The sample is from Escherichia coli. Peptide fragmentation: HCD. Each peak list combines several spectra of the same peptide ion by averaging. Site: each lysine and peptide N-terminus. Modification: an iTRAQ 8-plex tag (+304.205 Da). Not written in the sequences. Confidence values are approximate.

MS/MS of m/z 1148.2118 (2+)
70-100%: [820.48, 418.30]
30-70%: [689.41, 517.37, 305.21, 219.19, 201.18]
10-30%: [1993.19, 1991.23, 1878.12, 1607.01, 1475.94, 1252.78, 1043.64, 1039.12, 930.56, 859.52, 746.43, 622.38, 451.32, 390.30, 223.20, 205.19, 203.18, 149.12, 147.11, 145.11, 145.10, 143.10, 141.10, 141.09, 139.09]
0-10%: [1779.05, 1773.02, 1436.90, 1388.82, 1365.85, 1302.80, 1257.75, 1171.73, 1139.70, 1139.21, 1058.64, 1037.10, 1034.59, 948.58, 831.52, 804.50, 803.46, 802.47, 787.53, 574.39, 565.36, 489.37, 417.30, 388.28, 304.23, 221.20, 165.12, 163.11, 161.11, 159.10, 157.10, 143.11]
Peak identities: 451.32 is y(1)+ +K; 565.36 is y(2)+ +N; 622.38 is y(3)+ +G; 820.48 is y(5)+ +PT; 1252.78 is y(6)+ +K; 1365.85 is y(7)+ +I; 1436.90 is y(8)+ +A; 1607.01 is y(10)+ +GI; 1779.05 is y(12)+ +GD; 1878.12 is y(13)+ +V; 418.30 is b(1)+ +I; 517.37 is b(2)+ +V; 574.39 is b(3)+ +G; 689.41 is b(4)+ +D; 746.43 is b(5)+ +G; 859.52 is b(6)+ +I; 930.56 is b(7)+ +A; 1043.64 is b(8)+ +I; 1475.94 is b(9)+ +K; 802.47 is y(5)-H2O+; 803.46 is y(5)-NH3+; 390.30 is a(1)+; 489.37 is a(2)+; 831.52 is a(6)+; 1139.21 is p-H2O++; 1139.70 is p-NH3++; 157.10 is int VG; 305.21 is intact tag
Likeliest peptide: IVGDGIAIKPTGNK
Assignment confidence: confident
Molecular formula: C82[13C]21H179N26[15N]3O28
Calculated mass: 2294.4090 Da
Share of listed intensity explained: 57%
Cleavages seen: 12 of 13
Source protein: PTS system glucose-specific EIIA component (crr, P69783)
Residues: 46-59
Organism: Escherichia coli
Order not shown by the fragments: P10-T11